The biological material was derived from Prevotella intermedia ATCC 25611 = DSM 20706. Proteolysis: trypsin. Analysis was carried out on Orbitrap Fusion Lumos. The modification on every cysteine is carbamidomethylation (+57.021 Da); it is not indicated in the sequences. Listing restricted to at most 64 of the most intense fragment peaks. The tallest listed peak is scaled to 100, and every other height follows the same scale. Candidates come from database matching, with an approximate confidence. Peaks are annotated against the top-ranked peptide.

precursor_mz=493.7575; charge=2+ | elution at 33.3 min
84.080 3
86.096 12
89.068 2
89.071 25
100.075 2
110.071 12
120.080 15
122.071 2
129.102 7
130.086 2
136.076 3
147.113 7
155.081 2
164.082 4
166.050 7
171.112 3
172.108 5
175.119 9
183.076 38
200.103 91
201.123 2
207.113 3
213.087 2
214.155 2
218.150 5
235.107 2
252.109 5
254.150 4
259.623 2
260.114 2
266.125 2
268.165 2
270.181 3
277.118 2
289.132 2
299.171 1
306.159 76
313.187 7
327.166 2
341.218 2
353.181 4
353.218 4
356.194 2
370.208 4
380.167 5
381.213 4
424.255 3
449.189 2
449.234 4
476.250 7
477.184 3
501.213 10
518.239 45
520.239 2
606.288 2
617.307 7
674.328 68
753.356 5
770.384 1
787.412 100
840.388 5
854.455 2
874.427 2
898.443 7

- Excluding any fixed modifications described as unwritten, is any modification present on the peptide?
  No.

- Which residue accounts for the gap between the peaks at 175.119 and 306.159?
  A difference of 131.040 is observed; it matches methionine (M), residue mass 131.040.

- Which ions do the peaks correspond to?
  m/z 787.412: y7
m/z 200.103: b2
m/z 306.159: y2
m/z 674.328: y6
m/z 518.239: y4
m/z 183.076: b2-NH3
m/z 86.096: Imm-L/I
m/z 501.213: y4-NH3
m/z 175.119: y1
m/z 617.307: y5
m/z 313.187: b3
m/z 898.443: y8-NH3
m/z 172.108: a2
m/z 370.208: b4
m/z 353.181: b4-NH3
m/z 254.150: GVP internal
m/z 449.234: y8-H2O++
m/z 270.181: LGV internal
m/z 171.112: LG internal
m/z 213.087: PD internal
m/z 259.623: y4++
m/z 289.132: y2-NH3
m/z 770.384: y7-NH3
m/z 299.171: QLG internal

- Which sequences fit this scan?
  AQLGVPDMR
ID confidence: 99%
Alternative assignments: none found

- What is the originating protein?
  1-deoxy-D-xylulose 5-phosphate reductoisomerase (dxr, A0A2G8IAV9), residues 259 to 267.

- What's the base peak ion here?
  m/z 787.412 is labelled y7, which refers to the last 7 residues (LGVPDMR), charge 1+.